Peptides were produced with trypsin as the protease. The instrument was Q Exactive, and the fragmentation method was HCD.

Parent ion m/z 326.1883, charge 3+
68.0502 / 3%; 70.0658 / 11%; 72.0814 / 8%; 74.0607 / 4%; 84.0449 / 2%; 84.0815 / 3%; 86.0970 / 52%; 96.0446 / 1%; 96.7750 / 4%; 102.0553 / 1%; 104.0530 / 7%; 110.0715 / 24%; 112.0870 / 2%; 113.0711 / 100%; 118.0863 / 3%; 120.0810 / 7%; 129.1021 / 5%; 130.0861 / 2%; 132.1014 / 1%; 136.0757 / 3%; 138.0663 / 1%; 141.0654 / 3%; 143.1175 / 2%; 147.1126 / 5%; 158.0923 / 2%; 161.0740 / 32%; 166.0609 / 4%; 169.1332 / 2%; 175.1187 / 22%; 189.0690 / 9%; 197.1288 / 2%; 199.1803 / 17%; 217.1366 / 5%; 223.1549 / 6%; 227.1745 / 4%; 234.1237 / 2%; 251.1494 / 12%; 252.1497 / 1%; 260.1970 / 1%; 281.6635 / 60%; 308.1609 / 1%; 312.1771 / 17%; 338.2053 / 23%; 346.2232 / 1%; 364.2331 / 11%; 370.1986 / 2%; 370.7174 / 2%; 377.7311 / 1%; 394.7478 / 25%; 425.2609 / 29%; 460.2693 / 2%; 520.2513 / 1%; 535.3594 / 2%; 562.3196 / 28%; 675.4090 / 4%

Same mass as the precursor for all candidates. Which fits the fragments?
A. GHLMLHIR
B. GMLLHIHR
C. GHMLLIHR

The answer is B, GMLLHIHR. Matched b and y ions stand at 3 for A, 10 for B and 4 for C.

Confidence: high, 99%
Peak identities: y4²⁺ = 281.6635, Imm-L/I = 86.0970, a2 = 161.0740, y3 = 425.2609, y4 = 562.3196, y6²⁺ = 394.7478, Imm-H = 110.0715, y5²⁺ = 338.2053, y1 = 175.1187, internal LL-CO = 199.1803, y2 = 312.1771, internal LH = 251.1494, internal LLH = 364.2331, b2 = 189.0690, Imm-M = 104.0530, internal LH-CO = 223.1549, y5 = 675.4090, internal LL = 227.1745, y7²⁺ = 460.2693, Imm-R-NH3 = 112.0870, y1-NH3 = 158.0923